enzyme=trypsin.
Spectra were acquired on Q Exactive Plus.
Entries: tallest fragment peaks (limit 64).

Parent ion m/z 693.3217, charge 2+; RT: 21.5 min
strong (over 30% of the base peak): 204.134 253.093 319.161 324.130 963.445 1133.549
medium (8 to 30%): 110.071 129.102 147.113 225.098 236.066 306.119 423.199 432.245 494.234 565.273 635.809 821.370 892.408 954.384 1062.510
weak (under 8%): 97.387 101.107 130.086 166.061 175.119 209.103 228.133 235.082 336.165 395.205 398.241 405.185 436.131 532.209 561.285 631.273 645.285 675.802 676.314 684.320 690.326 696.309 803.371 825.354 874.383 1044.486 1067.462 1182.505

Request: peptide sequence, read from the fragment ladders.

Neutral precursor mass: 1384.629 Da, from m/z 693.3217 at charge 2+.

In the y series, reading runs from the C-terminus and begins at water plus a proton (19.018):
y1 147.113: +128.095 = K
y2 204.134: +57.021 = G
y3 319.161: +115.027 = a mass that would fit D
y4 432.245: +113.084 = L/I
y5 561.285: +129.040 = E
y6 690.326: +129.041 = E
y7 821.370: +131.044 = M
y8 892.408: +71.038 = A
y9 963.445: +71.037 = A
y10 1062.510: +99.065 = V
y11 1133.549: +71.039 = A
Interval from the last y ion to the full peptide (MH+): 252.09 = a gap that could be D + H

Reading from the N-terminal end, the b series starts at a proton (1.007):
b2 253.093: +252.086 = a gap that could be D + H
b3 324.130: +71.037 = A
b4 423.199: +99.069 = V
b5 494.234: +71.035 = A
b6 565.273: +71.039 = A
b7 696.309: +131.036 = M
b8 825.354: +129.045 = E
b? 1182.505: +357.151 = a gap, not read here
How far from the last b ion to MH+ minus water? 185.12 = a gap that could be G + K

Result: <gap 252.086>AVAAMEEL<gap 115.027>GK, incomplete where a mass is shown. I and L are not distinguished.

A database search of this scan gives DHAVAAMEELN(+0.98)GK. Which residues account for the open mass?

DH weighs 252.086, for the gap of 252.086.
N(+0.98) weighs 115.027, for the gap of 115.027.
The peptide's calculated mass is 1384.629 Da.

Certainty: high, 99%
Assigned peaks: 101.11 is Imm-K; 110.07 is Imm-H; 129.10 is y1-H2O; 130.09 is y1-NH3; 147.11 is y1; 204.13 is y2; 209.10 is int(HA); 225.10 is a2; 235.08 is b2-H2O; 253.09 is b2; 306.12 is b3-H2O; 319.16 is y3; 324.13 is b3; 395.21 is a4; 405.19 is b4-H2O; 423.20 is b4; 432.25 is y4; 494.23 is b5; 561.29 is y5; 565.27 is b6; 635.81 is y12^2+; 684.32 is prec-H2O^2+; 690.33 is y6; 696.31 is b7; 821.37 is y7; 825.35 is b8; 892.41 is y8; 963.45 is y9; 1062.51 is y10; 1133.55 is y11; 1182.51 is b11